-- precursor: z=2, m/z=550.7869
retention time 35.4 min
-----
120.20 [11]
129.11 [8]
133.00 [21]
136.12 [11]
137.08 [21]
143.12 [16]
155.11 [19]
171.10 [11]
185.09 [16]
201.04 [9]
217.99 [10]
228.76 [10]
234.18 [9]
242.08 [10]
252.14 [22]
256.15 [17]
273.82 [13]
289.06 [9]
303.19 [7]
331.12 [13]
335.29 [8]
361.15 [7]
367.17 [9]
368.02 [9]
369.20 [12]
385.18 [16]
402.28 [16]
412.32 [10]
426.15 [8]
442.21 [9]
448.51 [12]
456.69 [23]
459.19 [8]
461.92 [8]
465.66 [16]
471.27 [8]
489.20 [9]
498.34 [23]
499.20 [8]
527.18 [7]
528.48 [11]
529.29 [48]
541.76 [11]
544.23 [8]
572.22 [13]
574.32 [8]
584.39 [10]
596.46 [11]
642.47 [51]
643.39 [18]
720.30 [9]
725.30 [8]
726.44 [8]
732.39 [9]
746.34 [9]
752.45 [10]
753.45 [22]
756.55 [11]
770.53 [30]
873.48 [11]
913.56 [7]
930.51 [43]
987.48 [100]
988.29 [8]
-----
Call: LGC[Carbamidomethyl]QIC[Carbamidomethyl]LTK[Label:13C(6)15N(2)] (high, 99%)
Mods: carbamidomethylation on C3, carbamidomethylation on C6 and a heavy SILAC label on K9 | Molecular formula: C39[13C]6H81N11[15N]2O14S2 | Theoretical neutral mass: 1099.5609 Da | Precursor error: -1.5 ppm | Bonds covered: 8 of 8 | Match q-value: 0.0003 | Protein: Adrenodoxin, mitochondrial (FDX1, P10109) | Protein positions: 150-158 | Species: Homo sapiens | Neutral mass: 1099.559 Da | Stretches of unproven order: none
Peak annotations:
-----
120.20 [11] "n/a"
129.11 [8] "n/a"
133.00 [21] "n/a"
136.12 [11] "n/a"
137.08 [21] "y1-H2O"
143.12 [16] "a2"
155.11 [19] "y1"
171.10 [11] "b2"
185.09 [16] "n/a"
201.04 [9] "n/a"
217.99 [10] "n/a"
228.76 [10] "n/a"
234.18 [9] "n/a"
242.08 [10] "n/a"
252.14 [22] "n/a"
256.15 [17] "y2"
273.82 [13] "n/a"
289.06 [9] "n/a"
303.19 [7] "a3"
331.12 [13] "b3"
335.29 [8] "n/a"
361.15 [7] "n/a"
367.17 [9] "n/a"
368.02 [9] "n/a"
369.20 [12] "y3"
385.18 [16] "n/a"
402.28 [16] "n/a"
412.32 [10] "n/a"
426.15 [8] "n/a"
442.21 [9] "b4-NH3"
448.51 [12] "n/a"
456.69 [23] "n/a"
459.19 [8] "b4"
461.92 [8] "n/a"
465.66 [16] "n/a"
471.27 [8] "n/a"
489.20 [9] "n/a"
498.34 [23] "n/a"
499.20 [8] "n/a"
527.18 [7] "n/a"
528.48 [11] "n/a"
529.29 [48] "y4"
541.76 [11] "parent-H2O++"
544.23 [8] "a5"
572.22 [13] "b5"
574.32 [8] "n/a"
584.39 [10] "n/a"
596.46 [11] "n/a"
642.47 [51] "y5"
643.39 [18] "y5 isotope"
720.30 [9] "n/a"
725.30 [8] "n/a"
726.44 [8] "n/a"
732.39 [9] "b6"
746.34 [9] "n/a"
752.45 [10] "y6-H2O"
753.45 [22] "n/a"
756.55 [11] "n/a"
770.53 [30] "y6"
873.48 [11] "n/a"
913.56 [7] "y7-NH3"
930.51 [43] "y7"
987.48 [100] "y8"
988.29 [8] "y8 isotope"
-----

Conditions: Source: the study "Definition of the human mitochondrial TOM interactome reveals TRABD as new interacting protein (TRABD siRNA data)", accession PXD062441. This one is from Homo sapiens. Conditions of this sample: strain: HEK293 Flp-In T-REx; material: whole cell lysate; medium: SILAC DMEM high glucose with 10% dialyzed FBS; time: 72 h after siRNA transfection; silac mix: TRABD siRNA versus non-targeting siRNA. Proteolysis: trypsin. Instrument: Orbitrap Ascend (fragmentation by HCD). Low-resolution MS/MS; allow 0.5 m/z on fragment masses.